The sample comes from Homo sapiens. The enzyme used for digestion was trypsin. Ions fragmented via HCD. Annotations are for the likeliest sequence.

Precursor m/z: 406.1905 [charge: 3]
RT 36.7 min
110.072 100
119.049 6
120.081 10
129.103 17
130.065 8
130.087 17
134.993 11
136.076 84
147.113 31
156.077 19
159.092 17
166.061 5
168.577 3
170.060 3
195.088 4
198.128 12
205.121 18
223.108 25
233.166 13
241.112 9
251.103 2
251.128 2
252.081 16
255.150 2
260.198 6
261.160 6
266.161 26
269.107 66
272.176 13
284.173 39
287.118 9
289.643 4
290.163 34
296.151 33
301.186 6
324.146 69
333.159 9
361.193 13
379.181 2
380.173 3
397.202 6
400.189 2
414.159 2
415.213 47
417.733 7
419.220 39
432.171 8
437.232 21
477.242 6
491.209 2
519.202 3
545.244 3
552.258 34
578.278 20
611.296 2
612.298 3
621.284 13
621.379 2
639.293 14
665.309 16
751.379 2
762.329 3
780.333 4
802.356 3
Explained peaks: H immonium (110.072), y(1)-H2O (129.103), y(1)-NH3 (130.087), Y immonium (136.076), y(1) (147.113), W immonium (159.092), internal-SY-CO (223.108), internal-MH-CO (241.112), internal-SY (251.103), y(2)-H2O (266.161), internal-MH (269.107), y(2) (284.173), y(4)(2+) (289.643), a(2) (296.151), b(2) (324.146), y(5)(2+) (333.159), y(3)-H2O (397.202), precursor-H2O(3+) (400.189), y(3) (415.213), b(3)-H2O (419.220), internal-YMH (432.171), b(3) (437.232), internal-SYMH (519.202), b(4) (552.258), y(4) (578.278), a(5) (611.296), b(5)-H2O (621.284), b(5) (639.293), y(5) (665.309), y(6)-H2O (762.329), y(6) (780.333), b(6) (802.356)
Possible identities:
- HWLN(+0.98)SYMHK [very high]
Molecular formula: C56H77N15O14S
Mass error: +0.1 ppm
Matched intensity: 76%
Cleavages seen: 7 of 8
Organism: Homo sapiens
Observed mass: 1215.550 Da
Order not shown by the fragments: H1-W2